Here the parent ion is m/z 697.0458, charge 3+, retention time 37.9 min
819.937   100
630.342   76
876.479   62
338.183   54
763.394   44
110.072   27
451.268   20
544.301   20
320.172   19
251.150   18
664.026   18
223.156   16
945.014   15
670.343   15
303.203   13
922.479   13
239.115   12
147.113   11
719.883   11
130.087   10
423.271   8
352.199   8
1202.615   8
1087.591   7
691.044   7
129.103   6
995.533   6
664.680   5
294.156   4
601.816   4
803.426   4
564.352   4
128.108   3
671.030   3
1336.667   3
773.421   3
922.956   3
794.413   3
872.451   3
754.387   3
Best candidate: VTHILSVHDSARPMLEGVK
Est. probability: 0.99
Modified residues: none; Mass error: +0.3 ppm; Intensity explained: 95%; Cleavages seen: 13 of 18; Protein match: Dual specificity protein phosphatase 22 (DUSP22, Q9NRW4); Position in protein: 31-49; Protein's organism: Homo sapiens; Order not shown by the fragments: S10-R12, P13-E16
Ions assigned: 147.113 = y1; 303.203 = y3; 773.421 = y7; 1087.591 = y10; 544.301 = y10^2+; 1202.615 = y11; 601.816 = y11^2+; 670.343 = y12^2+; 719.883 = y13^2+; 763.394 = y14^2+; 819.937 = y15^2+; 876.479 = y16^2+; 945.014 = y17^2+; 630.342 = y17^3+; 995.533 = y18^2+; 664.026 = y18^3+; 338.183 = b3; 451.268 = b4; 564.352 = b5; 922.479 = b17^2+; 129.103 = y1-H2O; 130.087 = y1-NH3; 754.387 = y14-H2O^2+; 320.172 = b3-H2O; 423.271 = a4; 691.044 = precursor-H2O^3+; 223.156 = int. HI-CO; 239.115 = int. TH; 251.150 = int. HI; 352.199 = int. THI; 110.072 = imm(H)

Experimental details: The sample was obtained from Homo sapiens. Peptides were generated by digestion with trypsin. Fragmentation | HCD.